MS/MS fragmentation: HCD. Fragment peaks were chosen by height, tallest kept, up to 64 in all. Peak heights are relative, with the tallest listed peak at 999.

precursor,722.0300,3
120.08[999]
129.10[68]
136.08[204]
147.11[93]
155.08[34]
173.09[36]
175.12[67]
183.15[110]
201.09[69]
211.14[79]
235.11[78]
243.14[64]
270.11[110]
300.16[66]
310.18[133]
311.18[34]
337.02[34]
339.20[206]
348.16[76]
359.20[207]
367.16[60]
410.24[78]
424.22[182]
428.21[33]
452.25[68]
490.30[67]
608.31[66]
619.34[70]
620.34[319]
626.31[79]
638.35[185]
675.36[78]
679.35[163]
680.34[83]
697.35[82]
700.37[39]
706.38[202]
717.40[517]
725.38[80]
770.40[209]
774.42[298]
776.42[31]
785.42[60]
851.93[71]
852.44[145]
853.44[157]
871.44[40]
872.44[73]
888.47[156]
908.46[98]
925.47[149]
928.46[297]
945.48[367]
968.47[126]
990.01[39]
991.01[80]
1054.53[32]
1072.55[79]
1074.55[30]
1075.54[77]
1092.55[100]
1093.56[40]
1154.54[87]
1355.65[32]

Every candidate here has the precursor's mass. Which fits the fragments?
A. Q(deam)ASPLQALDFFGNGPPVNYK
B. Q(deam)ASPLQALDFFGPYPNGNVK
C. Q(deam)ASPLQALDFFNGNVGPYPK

A - Q(deam)ASPLQALDFFGNGPPVNYK. How many b and y ions does each candidate match? 15 for A, 9 for B and 9 for C.

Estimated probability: 98%
Peaks accounted for: 120.08 -> imm F, 129.10 -> y1-H2O, 136.08 -> imm Y, 147.11 -> y1, 155.08 -> internal-GP, 173.09 -> a2, 183.15 -> internal-PL-CO, 201.09 -> b2, 211.14 -> internal-PL, 270.11 -> b3-H2O, 300.16 -> internal-ALD, 310.18 -> y2, 339.20 -> internal-PLQ, 359.20 -> y6^2+, 367.16 -> b4-H2O, 410.24 -> internal-PLQA, 424.22 -> y3, 428.21 -> internal-QALD, 608.31 -> b6-H2O, 620.34 -> y5, 626.31 -> b6, 638.35 -> internal-PLQALD, 679.35 -> b7-H2O, 697.35 -> b7, 700.37 -> y6-NH3, 717.40 -> y6, 774.42 -> y7, 871.44 -> y8-NH3, 888.47 -> y8, 925.47 -> b9, 928.46 -> y9-NH3, 945.48 -> y9, 1054.53 -> b10-H2O, 1072.55 -> b10, 1075.54 -> y10-NH3, 1092.55 -> y10